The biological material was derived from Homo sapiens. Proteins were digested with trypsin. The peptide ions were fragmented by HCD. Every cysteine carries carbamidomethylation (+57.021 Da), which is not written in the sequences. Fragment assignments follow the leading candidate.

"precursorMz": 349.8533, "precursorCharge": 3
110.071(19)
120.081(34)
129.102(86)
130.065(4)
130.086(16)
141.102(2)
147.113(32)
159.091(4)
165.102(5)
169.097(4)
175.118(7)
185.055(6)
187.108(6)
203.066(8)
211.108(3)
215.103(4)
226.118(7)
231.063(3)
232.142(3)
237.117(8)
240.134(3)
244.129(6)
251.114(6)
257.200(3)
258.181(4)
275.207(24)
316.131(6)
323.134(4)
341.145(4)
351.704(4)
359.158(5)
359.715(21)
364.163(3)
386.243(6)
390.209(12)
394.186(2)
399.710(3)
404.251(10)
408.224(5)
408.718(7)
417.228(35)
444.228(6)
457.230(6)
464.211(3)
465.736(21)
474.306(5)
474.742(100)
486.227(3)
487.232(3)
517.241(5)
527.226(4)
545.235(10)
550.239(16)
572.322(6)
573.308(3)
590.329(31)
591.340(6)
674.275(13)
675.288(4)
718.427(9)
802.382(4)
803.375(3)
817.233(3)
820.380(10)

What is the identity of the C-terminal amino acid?
K, lysine.

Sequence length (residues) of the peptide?
It has 8 residues.

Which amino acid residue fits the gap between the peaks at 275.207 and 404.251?
Delta = 129.044; match: glutamate (E) (residue mass 129.043).

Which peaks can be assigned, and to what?
474.742 (y7++), 129.102 (y1-H2O), 417.228 (y6++), 147.113 (y1), 590.329 (y4), 275.207 (y2), 465.736 (y7-H2O++), 359.715 (y5++), 130.086 (y1-NH3), 404.251 (y3), 545.235 (internal DDKW), 718.427 (y5), 203.066 (internal DD-CO), 408.718 (y6-NH3++), 244.129 (internal DK), 572.322 (y4-H2O), 187.108 (a2), 386.243 (y3-H2O), 316.131 (internal WE), 408.224 (y6-H2O++), 359.158 (internal DDK), 159.091 (W immonium), 215.103 (b2), 258.181 (y2-NH3), 231.063 (internal DD), 573.308 (y4-NH3)

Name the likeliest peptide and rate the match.
1. VDDKWEKK (prob. 99%)

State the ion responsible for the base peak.
The m/z 474.742 peak is y7++, meaning the last 7 residues (DDKWEKK), charge 2+.

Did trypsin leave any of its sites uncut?
Missed after K4 and K7; count 2.

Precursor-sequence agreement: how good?
theoretical_mz=349.8538; error=-1.5 ppm.